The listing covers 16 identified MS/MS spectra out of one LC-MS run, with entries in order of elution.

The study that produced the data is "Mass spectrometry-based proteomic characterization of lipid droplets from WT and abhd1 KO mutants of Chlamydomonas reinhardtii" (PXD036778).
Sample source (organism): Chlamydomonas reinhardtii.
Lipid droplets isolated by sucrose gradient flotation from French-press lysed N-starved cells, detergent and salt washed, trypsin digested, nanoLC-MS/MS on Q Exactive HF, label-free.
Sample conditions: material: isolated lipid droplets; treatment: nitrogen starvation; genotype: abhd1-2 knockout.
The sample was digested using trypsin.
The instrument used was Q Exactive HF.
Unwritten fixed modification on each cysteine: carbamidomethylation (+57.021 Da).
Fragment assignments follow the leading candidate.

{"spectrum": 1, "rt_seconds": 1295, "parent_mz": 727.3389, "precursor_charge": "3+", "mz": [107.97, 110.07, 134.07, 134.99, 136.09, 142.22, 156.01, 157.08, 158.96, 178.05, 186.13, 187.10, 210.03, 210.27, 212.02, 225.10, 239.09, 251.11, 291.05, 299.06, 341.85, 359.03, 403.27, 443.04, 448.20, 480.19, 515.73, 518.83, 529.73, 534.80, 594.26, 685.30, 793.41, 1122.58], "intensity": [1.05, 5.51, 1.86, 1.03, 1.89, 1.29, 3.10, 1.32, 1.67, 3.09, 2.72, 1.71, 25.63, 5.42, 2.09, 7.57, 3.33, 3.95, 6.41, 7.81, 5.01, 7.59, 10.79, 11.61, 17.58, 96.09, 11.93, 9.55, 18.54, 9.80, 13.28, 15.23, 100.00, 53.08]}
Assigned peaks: 110.07 [immonium H]; 186.13 [internal GK]; 251.11 [b2]; 403.27 [y4]; 480.19 [b8(2+)]; 529.73 [b9(2+)]; 685.30 [b12-18(2+)]; 793.41 [y8]; 1122.58 [y11]
Candidate sequences:
1. (ac)-AHAHHTM(ox)DVESLSSSEGKAK, 0.90
Chemical formula: C89H142N28O34S
Theoretical neutral mass: 2178.9964 Da
Error: -0.7 ppm
Cleavages seen: 5 of 19
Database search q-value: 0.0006
Source protein: GPR1/FUN34/yaaH family protein (CHLRE_17g702950v5, A0A2K3CP19)
Location: 2-21
Protein's organism: Chlamydomonas reinhardtii

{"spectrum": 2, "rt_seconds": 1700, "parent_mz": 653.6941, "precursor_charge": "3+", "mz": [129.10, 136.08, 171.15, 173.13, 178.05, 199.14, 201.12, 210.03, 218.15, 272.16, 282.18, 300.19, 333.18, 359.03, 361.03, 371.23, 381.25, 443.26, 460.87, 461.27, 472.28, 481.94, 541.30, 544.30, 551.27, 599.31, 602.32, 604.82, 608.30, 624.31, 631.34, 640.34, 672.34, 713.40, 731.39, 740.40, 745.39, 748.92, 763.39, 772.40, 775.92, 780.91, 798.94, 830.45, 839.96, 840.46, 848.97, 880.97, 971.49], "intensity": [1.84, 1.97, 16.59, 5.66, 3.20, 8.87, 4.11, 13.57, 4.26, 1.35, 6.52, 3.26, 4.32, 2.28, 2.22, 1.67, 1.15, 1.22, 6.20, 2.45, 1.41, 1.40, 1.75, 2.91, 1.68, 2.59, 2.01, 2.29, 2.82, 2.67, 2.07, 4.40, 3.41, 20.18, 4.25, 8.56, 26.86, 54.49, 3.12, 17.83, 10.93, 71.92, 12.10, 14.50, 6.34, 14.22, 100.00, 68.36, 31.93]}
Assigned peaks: 129.10 [y1-18]; 171.15 [a2]; 199.14 [b2]; 201.12 [y2-17]; 218.15 [y2]; 272.16 [internal TVA]; 282.18 [b3-18]; 300.19 [b3]; 333.18 [y3]; 371.23 [internal VTVA]; 381.25 [b4-18]; 443.26 [y4-18]; 461.27 [y4]; 608.30 [y5]; 713.40 [y13-64(2+)]; 745.39 [y13(2+)]; 748.92 [y14-64(2+)]; 772.40 [y14-17(2+)]; 780.91 [y14(2+)]; 830.45 [y15(2+)]; 848.97 [y16-64(2+)]; 880.97 [y16(2+)]
Candidate sequences:
1. VVTVASVTHRTTVM(ox)KDAK, 0.90
Chemical formula: C83H147N25O27S
Theoretical neutral mass: 1958.0619 Da
Error: -0.7 ppm
Cleavages seen: 8 of 17
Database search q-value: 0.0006
Source protein: Uncharacterized protein (CHLRE_16g685400v5, A8ISA5)
Location: 139-156
Protein's organism: Chlamydomonas reinhardtii

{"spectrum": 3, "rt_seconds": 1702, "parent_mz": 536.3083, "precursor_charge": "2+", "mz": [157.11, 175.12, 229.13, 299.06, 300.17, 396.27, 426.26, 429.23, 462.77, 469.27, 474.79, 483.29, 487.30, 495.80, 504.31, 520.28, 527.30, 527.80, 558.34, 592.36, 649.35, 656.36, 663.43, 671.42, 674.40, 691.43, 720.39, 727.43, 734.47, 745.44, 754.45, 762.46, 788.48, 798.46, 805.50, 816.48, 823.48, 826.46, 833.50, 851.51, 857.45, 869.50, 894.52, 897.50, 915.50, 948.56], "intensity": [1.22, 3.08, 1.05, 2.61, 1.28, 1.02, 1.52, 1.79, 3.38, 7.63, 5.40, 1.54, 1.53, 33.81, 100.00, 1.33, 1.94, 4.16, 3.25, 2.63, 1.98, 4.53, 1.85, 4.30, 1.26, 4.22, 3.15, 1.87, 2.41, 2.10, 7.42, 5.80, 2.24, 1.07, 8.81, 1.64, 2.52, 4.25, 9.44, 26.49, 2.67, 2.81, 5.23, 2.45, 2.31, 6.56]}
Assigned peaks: 157.11 [y1-18]; 175.12 [y1]; 229.13 [y2-17]; 300.17 [y3-17]; 487.30 [y5]; 504.31 [parent-64(2+)]; 527.30 [parent-18(2+)]; 527.80 [parent-17(2+)]; 558.34 [y6]; 592.36 [b6-64]; 656.36 [b6]; 671.42 [y7]; 691.43 [b7-64]; 762.46 [b8-64]; 798.46 [a8]; 826.46 [b8]; 833.50 [b9-64]; 851.51 [y9-64]; 869.50 [a9]; 897.50 [b9]; 915.50 [y9]
Candidate sequences:
1. RPM(ox)LAAVAAR, 0.90
Chemical formula: C45H82N16O12S
Theoretical neutral mass: 1070.6019 Da
Error: +0.2 ppm
Cleavages seen: 7 of 9
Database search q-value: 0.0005
Source protein: Betaine lipid synthase (BTA1, Q6DN05)
Location: 74-83
Protein's organism: Chlamydomonas reinhardtii

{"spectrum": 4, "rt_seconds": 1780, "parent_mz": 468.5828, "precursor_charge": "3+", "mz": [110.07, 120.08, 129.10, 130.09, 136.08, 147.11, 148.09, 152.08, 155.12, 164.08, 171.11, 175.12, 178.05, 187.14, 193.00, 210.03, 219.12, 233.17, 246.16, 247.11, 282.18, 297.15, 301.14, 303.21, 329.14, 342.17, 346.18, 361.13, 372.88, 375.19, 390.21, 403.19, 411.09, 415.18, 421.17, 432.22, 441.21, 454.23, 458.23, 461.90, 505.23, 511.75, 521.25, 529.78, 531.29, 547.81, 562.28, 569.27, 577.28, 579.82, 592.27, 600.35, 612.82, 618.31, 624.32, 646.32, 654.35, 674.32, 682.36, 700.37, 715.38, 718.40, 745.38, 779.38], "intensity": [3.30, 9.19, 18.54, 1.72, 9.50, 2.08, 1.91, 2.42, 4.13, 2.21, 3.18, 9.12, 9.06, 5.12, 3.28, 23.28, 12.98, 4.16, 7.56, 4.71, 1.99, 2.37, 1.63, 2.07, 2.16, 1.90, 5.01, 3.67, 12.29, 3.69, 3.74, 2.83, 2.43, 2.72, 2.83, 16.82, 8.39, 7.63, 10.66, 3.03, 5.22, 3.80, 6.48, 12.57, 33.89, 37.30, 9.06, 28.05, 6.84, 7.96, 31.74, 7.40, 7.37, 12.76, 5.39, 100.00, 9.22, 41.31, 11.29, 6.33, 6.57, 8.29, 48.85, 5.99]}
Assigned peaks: 175.12 [y1]; 219.12 [a2]; 246.16 [y2]; 247.11 [b2]; 282.18 [b3-64]; 346.18 [b3]; 432.22 [y4]; 529.78 [y10(2+)]; 531.29 [y5]; 646.32 [y6]; 745.38 [y7]
Candidate sequences:
1. M(ox)VVANKVDVGEAR, 0.99
Chemical formula: C58H102N18O20S
Theoretical neutral mass: 1402.7238 Da
Error: +1.9 ppm
Cleavages seen: 8 of 12
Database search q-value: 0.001
Source protein: Uncharacterized protein (CHLRE_06g278139v5, A8J947)
Location: 124-136
Protein's organism: Chlamydomonas reinhardtii

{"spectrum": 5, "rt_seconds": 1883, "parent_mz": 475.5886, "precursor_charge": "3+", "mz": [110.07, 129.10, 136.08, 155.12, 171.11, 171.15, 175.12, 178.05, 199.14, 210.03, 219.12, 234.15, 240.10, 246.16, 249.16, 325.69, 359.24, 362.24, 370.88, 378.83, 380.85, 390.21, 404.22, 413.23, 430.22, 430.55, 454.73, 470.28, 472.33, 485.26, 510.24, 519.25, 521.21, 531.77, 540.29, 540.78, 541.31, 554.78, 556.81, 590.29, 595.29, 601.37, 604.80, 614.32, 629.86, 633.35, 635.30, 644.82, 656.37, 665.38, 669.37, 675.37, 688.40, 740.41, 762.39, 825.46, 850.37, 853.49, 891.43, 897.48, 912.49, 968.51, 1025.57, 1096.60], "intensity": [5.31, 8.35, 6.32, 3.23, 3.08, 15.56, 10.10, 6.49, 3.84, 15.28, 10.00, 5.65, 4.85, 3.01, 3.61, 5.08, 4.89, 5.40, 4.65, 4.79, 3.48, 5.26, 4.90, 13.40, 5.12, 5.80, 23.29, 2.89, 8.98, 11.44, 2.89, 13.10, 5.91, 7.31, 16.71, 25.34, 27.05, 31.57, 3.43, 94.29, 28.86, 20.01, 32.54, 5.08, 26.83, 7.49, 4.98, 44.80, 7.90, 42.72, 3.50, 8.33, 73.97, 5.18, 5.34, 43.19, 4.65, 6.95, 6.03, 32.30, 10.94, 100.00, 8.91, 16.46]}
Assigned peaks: 110.07 [immonium H]; 171.15 [a2]; 175.12 [y1]; 199.14 [b2]; 246.16 [y2]; 359.24 [y3]; 404.22 [y7-18(2+)]; 413.23 [y7(2+)]; 472.33 [y4]; 485.26 [y9(2+)]; 540.29 [y10-18(2+)]; 540.78 [y10-17(2+)]; 601.37 [y5]; 604.80 [y11-18(2+)]; 688.40 [y6]; 825.46 [y7]; 912.49 [y8]
Candidate sequences:
1. VVEQGSHSELLAR, 0.99
Chemical formula: C60H101N19O21
Theoretical neutral mass: 1423.7419 Da
Error: +1.4 ppm
Cleavages seen: 10 of 12
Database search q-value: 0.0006
Source protein: ATP-binding cassette half-transporter cadmium sensitive 1 (Cds1, Q6VTH1)
Location: 857-869
Protein's organism: Chlamydomonas reinhardtii

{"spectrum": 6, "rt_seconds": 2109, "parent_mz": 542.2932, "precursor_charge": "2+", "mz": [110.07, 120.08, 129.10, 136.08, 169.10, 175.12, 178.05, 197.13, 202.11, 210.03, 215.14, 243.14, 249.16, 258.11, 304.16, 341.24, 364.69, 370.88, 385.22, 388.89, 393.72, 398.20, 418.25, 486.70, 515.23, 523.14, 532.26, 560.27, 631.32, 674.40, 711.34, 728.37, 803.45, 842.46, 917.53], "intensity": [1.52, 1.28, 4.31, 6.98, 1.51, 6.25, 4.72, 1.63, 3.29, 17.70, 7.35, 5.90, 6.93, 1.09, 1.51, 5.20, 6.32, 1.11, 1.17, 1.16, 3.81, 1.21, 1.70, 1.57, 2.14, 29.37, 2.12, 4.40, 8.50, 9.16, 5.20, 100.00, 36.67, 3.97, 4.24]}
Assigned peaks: 169.10 [internal PA]; 175.12 [y1]; 215.14 [a2]; 243.14 [b2]; 258.11 [internal QE]; 304.16 [y2]; 364.69 [y6(2+)]; 560.27 [y4]; 631.32 [y5]; 711.34 [y6-17]; 728.37 [y6]
Candidate sequences:
1. ELIPAQQER, 0.99
Chemical formula: C46H78N14O16
Theoretical neutral mass: 1082.5720 Da
Error: -0.2 ppm
Cleavages seen: 6 of 8
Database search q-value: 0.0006
Source protein: Citrate synthase (CHLRE_12g514750v5, A8JHC9)
Location: 43-51
Protein's organism: Chlamydomonas reinhardtii

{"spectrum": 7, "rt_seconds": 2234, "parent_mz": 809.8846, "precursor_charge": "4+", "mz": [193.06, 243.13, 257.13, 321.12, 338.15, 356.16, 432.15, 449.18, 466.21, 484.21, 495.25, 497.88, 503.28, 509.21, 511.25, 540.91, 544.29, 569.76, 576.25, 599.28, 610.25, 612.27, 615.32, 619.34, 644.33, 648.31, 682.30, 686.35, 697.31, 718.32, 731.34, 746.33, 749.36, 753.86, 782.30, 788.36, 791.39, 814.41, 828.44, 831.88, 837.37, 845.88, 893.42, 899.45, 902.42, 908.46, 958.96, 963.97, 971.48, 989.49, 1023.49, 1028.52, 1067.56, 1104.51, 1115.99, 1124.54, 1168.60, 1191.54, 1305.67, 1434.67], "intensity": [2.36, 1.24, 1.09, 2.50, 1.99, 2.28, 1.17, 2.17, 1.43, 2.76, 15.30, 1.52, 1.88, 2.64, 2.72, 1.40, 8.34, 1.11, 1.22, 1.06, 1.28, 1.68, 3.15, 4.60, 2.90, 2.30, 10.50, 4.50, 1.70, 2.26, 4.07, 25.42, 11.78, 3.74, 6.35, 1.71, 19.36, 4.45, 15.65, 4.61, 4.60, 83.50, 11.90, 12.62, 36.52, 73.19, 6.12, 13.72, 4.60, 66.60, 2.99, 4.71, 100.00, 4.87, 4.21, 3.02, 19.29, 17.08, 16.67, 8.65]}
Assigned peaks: 243.13 [internal LE]; 257.13 [internal QQ]; 356.16 [b10(3+)]; 495.25 [y9(2+)]; 497.88 [b14(3+)]; 509.21 [b5]; 610.25 [b6]; 619.34 [y5]; 682.30 [b13(2+)]; 746.33 [b14(2+)]; 749.36 [y27(4+)]; 782.30 [b8]; 791.39 [y7]; 837.37 [b16-17(2+)]; 845.88 [b16(2+)]; 893.42 [b17-18(2+)]; 902.42 [b17(2+)]; 958.96 [b18(2+)]; 971.48 [y9-18]; 989.49 [y9]; 1023.49 [b19(2+)]; 1104.51 [y10]; 1115.99 [b21-17(2+)]; 1191.54 [y11]
Candidate sequences:
1. GQGHETGDQRAPEQQALLESDPTGDSKEQK, 0.90
Chemical formula: C131H210N42O54
Theoretical neutral mass: 3235.4978 Da
Error: +3.6 ppm
Cleavages seen: 15 of 29
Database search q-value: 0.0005
Source protein: PPM-type phosphatase domain-containing protein (CHLRE_04g212300v5, A0A2K3DTX8)
Location: 31-60
Protein's organism: Chlamydomonas reinhardtii

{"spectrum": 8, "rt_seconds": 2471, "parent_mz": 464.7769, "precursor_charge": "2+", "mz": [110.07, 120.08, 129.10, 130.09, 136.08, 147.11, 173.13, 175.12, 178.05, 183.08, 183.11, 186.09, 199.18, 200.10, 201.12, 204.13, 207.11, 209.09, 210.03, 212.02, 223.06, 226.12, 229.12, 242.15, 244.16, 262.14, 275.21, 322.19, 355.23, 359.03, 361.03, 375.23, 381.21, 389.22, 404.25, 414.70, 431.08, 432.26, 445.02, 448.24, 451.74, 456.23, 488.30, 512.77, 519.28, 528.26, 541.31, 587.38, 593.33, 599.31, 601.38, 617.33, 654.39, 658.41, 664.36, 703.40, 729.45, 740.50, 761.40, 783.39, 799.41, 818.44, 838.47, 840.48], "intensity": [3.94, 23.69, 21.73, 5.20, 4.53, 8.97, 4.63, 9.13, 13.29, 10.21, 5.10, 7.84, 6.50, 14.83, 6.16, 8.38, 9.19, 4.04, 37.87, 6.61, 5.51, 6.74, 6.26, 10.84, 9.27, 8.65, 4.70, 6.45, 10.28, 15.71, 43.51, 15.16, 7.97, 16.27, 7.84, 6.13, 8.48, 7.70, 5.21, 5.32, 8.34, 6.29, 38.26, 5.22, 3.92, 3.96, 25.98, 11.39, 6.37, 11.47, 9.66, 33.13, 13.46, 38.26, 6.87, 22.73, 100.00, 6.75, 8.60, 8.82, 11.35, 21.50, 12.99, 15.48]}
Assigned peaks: 129.10 [y1-18]; 130.09 [y1-17]; 147.11 [y1]; 183.08 [b2-17]; 200.10 [b2]; 242.15 [internal AAV]; 262.14 [y2]; 355.23 [internal AAVL]; 375.23 [y3]; 587.38 [y5]; 658.41 [y6]; 729.45 [y7]; 840.48 [y8-17]
Candidate sequences:
1. AQAAVLLDK, 0.99
Chemical formula: C41H73N11O13
Theoretical neutral mass: 927.5389 Da
Error: +0.3 ppm
Cleavages seen: 6 of 8
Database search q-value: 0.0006
Source protein: riboflavin kinase (CHLRE_01g025250v5, A0A2K3E6B3)
Location: 382-390
Protein's organism: Chlamydomonas reinhardtii

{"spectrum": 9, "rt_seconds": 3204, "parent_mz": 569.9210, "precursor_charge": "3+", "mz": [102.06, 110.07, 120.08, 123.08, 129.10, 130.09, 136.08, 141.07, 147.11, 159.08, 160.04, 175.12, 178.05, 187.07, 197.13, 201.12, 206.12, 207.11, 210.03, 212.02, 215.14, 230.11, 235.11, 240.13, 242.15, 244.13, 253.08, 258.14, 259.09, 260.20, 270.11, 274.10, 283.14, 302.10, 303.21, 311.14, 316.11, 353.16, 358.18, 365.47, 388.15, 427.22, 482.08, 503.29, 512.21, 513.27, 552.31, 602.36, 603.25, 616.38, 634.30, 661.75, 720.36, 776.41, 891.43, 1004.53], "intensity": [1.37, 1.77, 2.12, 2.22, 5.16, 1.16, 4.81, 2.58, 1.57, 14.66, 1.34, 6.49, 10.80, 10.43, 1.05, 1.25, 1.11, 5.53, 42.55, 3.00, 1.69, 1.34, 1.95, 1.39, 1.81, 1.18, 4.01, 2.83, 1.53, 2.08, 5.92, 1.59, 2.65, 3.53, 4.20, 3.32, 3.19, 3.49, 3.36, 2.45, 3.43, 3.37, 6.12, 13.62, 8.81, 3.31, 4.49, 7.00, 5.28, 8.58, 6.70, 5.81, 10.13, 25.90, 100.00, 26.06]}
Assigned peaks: 102.06 [immonium E]; 159.08 [a2]; 175.12 [y1]; 187.07 [b2]; 240.13 [internal EK-18]; 258.14 [internal EK]; 259.09 [internal EE]; 274.10 [a3]; 302.10 [b3]; 303.21 [y2]; 316.11 [internal GEE]; 503.29 [y4]; 616.38 [y5]; 776.41 [y6]; 891.43 [y7]; 1004.53 [y8]
Candidate sequences:
1. DADSGEEIDCLAEKR, 0.99
Chemical formula: C67H110N20O30S
Theoretical neutral mass: 1706.7417 Da
Error: -0.3 ppm
Cleavages seen: 9 of 14
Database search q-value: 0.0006
Source protein: Golgi apparatus protein 1 (CHLRE_01g005050v5, A8JFZ2)
Location: 198-212
Protein's organism: Chlamydomonas reinhardtii

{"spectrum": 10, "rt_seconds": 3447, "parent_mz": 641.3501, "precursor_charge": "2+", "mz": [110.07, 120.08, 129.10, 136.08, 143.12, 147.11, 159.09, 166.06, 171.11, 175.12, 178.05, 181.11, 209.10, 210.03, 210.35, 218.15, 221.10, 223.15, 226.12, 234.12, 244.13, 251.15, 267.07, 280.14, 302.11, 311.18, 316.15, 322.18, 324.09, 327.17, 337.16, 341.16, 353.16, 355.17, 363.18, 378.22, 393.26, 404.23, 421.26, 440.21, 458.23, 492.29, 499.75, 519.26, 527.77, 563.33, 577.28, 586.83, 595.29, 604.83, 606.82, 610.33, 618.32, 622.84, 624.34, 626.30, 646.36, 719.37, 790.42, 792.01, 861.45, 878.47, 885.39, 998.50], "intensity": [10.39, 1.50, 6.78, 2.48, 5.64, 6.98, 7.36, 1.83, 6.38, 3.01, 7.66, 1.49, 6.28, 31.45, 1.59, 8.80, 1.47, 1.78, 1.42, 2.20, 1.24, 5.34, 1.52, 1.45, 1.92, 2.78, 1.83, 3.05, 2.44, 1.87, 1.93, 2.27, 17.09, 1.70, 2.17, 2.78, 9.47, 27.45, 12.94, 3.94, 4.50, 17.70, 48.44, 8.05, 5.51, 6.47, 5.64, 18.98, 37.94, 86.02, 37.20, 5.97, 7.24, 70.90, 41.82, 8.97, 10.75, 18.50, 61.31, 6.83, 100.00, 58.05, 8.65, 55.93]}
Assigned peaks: 110.07 [immonium H]; 129.10 [y1-18]; 143.12 [a2]; 147.11 [y1]; 159.09 [immonium W]; 171.11 [b2]; 181.11 [internal HA-28]; 209.10 [internal HA]; 218.15 [y2]; 223.15 [internal IH-28]; 226.12 [internal AAT-18]; 244.13 [internal AAT]; 251.15 [internal IH]; 280.14 [internal HAA]; 302.11 [internal DW]; 322.18 [internal IHA]; 393.26 [a4]; 404.23 [y3]; 421.26 [b4]; 492.29 [b5]; 499.75 [y9(2+)]; 519.26 [y4]; 563.33 [b6]; 618.32 [y5]; 646.36 [b7-18]; 719.37 [y6]; 790.42 [y7]; 861.45 [y8]; 878.47 [b9]; 998.50 [y9]
Candidate sequences:
1. AVIHAATVDWAK, 0.99
Chemical formula: C59H92N16O16
Theoretical neutral mass: 1280.6877 Da
Error: -1.6 ppm
Cleavages seen: 10 of 11
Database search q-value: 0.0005
Source protein: Uncharacterized protein (CHLRE_16g685400v5, A8ISA5)
Location: 233-244
Protein's organism: Chlamydomonas reinhardtii

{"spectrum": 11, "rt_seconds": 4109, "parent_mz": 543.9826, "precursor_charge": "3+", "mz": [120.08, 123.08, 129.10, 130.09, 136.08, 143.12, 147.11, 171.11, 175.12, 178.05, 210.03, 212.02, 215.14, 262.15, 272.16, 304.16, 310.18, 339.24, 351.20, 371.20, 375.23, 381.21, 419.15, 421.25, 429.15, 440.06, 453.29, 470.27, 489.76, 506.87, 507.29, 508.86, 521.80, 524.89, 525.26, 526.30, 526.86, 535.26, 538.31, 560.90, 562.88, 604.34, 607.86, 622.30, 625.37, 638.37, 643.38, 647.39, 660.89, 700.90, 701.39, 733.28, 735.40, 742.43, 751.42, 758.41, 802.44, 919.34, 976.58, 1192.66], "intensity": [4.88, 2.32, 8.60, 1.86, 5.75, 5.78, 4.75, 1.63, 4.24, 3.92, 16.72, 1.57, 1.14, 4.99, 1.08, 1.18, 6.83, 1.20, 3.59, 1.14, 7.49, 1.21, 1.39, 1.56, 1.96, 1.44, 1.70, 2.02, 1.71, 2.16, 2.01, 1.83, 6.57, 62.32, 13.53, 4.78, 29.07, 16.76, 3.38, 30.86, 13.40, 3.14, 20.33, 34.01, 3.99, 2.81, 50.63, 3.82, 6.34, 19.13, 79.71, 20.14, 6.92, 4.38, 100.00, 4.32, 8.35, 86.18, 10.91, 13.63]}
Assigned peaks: 129.10 [y1-18]; 130.09 [y1-17]; 136.08 [immonium Y]; 147.11 [y1]; 310.18 [y2]; 381.21 [y3]; 525.26 [y5]; 538.31 [parent-17(3+)]; 607.86 [y11(2+)]; 625.37 [b12(2+)]; 643.38 [y12(2+)]; 660.89 [b13(2+)]; 700.90 [y13(2+)]; 735.40 [y7]; 751.42 [y14(2+)]
Candidate sequences:
1. KTDAPLRLPISGAYK, 0.99
Chemical formula: C74H124N20O21
Theoretical neutral mass: 1628.9250 Da
Error: +0.6 ppm
Cleavages seen: 9 of 14
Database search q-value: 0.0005

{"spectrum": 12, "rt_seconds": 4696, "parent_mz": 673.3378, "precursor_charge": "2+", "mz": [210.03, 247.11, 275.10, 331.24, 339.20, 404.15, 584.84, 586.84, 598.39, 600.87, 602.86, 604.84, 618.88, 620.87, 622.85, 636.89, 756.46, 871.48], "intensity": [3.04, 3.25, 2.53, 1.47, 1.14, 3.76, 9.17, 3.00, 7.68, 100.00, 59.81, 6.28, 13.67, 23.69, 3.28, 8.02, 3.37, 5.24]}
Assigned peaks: 247.11 [a2]; 275.10 [b2]; 331.24 [y3]; 404.15 [b3]; 598.39 [y6]; 756.46 [y8]; 871.48 [y9]
Candidate sequences:
1. (pyro)-QYEADSAPAVALK, 0.90
Chemical formula: C60H92N14O21
Theoretical neutral mass: 1344.6561 Da
Error: +3.6 ppm
Cleavages seen: 6 of 12
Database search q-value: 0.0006
Source protein: Photosystem I reaction center subunit III, chloroplastic (PSAF, P12356)
Location: 93-105
Protein's organism: Chlamydomonas reinhardtii

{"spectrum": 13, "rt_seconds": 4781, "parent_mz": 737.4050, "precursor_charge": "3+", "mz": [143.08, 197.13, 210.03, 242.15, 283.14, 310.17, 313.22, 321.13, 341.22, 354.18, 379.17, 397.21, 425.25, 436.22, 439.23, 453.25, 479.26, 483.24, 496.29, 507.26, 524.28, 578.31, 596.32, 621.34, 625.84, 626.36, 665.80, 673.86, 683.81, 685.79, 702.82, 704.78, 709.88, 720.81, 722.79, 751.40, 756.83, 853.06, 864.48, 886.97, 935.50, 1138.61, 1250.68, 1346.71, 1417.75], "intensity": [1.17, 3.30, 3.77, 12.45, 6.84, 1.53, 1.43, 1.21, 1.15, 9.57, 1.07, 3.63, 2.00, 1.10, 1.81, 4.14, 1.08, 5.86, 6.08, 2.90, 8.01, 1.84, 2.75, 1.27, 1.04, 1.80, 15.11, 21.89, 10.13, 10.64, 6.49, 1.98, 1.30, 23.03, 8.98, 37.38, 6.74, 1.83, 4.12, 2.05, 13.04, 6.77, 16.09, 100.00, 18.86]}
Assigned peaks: 143.08 [b2]; 197.13 [internal VP]; 242.15 [b3]; 283.14 [internal PGQ]; 310.17 [y2]; 313.22 [a4]; 341.22 [b4]; 354.18 [internal PGQA]; 397.21 [y3]; 483.24 [internal PPCK]; 524.28 [internal PGQAVA]; 596.32 [internal PPCKI]; 673.86 [b14(2+)]; 751.40 [y7]; 864.48 [b10]; 886.97 [y17(2+)]; 935.50 [y18(2+)]; 1346.71 [b14]; 1417.75 [y13]
Candidate sequences:
1. AAVVPGQAVAPPCKIPASVSYK, 0.90
Chemical formula: C100H164N26O28S
Theoretical neutral mass: 2209.1929 Da
Error: +0.1 ppm
Cleavages seen: 10 of 21
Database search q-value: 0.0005
Source protein: Chlorophyll a-b binding protein, chloroplastic (LhcI-5, Q75VY6)
Location: 221-242
Protein's organism: Chlamydomonas reinhardtii

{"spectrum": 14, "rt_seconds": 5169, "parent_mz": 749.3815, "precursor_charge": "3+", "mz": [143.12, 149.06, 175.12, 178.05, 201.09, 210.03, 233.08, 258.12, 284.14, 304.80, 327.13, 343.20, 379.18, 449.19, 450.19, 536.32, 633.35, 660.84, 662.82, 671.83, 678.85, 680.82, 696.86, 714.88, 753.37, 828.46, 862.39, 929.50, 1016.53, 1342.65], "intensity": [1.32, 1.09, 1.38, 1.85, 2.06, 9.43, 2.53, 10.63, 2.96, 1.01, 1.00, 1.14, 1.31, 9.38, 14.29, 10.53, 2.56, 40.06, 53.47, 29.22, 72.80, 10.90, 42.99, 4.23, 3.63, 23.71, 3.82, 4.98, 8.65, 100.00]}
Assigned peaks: 175.12 [y1]; 201.09 [b2]; 327.13 [internal PND]; 662.82 [y12-18(2+)]; 671.83 [y12(2+)]; 753.37 [y13(2+)]; 828.46 [y7]; 929.50 [y8]; 1016.53 [y9]; 1342.65 [y12]
Candidate sequences:
1. AEGISAVLYPNDSTPEGKELR, 0.90
Chemical formula: C97H156N26O35
Theoretical neutral mass: 2245.1226 Da
Error: +0.0 ppm
Cleavages seen: 7 of 20
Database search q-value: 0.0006
Source protein: Alpha-1,4 glucan phosphorylase (PHOA, Q2VA40)
Location: 305-325
Protein's organism: Chlamydomonas reinhardtii

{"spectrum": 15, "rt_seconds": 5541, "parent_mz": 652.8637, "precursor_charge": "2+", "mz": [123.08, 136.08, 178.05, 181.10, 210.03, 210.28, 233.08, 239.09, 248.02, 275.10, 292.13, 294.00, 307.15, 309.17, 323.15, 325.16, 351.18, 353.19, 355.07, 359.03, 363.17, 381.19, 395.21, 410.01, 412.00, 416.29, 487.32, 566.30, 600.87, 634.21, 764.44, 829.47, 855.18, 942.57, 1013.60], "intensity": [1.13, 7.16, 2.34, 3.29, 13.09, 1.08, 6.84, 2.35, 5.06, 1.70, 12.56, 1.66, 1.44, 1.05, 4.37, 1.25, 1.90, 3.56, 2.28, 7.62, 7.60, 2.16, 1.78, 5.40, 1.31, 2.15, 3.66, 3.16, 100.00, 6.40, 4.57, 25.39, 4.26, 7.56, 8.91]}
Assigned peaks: 136.08 [immonium Y]; 275.10 [b2-17]; 292.13 [b2]; 363.17 [b3]; 416.29 [y4]; 487.32 [y5]; 829.47 [y9]; 942.57 [y10]; 1013.60 [y11]
Candidate sequences:
1. YQALGGLDAGLVK, 0.90
Chemical formula: C59H97N15O18
Theoretical neutral mass: 1303.7136 Da
Error: -0.6 ppm
Cleavages seen: 5 of 12
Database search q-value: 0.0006
Source protein: Uncharacterized protein (CHLRE_16g678000v5, A0A2K3CV95)
Location: 269-281
Protein's organism: Chlamydomonas reinhardtii

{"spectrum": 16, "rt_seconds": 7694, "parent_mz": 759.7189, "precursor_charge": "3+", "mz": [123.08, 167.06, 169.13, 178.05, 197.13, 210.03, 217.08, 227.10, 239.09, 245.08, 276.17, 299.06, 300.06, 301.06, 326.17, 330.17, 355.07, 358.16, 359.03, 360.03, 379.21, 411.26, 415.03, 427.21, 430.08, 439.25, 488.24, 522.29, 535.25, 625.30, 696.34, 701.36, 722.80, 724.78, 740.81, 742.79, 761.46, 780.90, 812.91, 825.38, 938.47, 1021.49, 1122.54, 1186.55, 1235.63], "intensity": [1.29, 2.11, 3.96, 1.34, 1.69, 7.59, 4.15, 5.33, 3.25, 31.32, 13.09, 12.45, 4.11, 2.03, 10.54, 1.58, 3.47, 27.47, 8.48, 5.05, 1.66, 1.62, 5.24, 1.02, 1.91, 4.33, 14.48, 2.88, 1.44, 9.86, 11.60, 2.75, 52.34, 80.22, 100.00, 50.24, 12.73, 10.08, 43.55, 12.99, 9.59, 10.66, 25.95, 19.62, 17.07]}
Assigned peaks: 217.08 [a2]; 245.08 [b2]; 276.17 [y2]; 326.17 [internal VPE]; 330.17 [a3]; 358.16 [b3]; 439.25 [internal ELVP]; 488.24 [y4]; 522.29 [internal PVPEV]; 625.30 [y5]; 696.34 [y6]; 780.90 [y14-64(2+)]; 812.91 [y14(2+)]; 825.38 [y7]; 938.47 [y8]; 1186.55 [y10]
Candidate sequences:
1. DELVPVPEVLTM(ox)LEAHPDTR, 0.99
Chemical formula: C99H161N25O34S
Theoretical neutral mass: 2276.1358 Da
Error: -0.4 ppm
Cleavages seen: 10 of 19
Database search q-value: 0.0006
Source protein: AB hydrolase-1 domain-containing protein (CHLRE_06g278119v5, A0A2K3DNW7)
Location: 416-435
Protein's organism: Chlamydomonas reinhardtii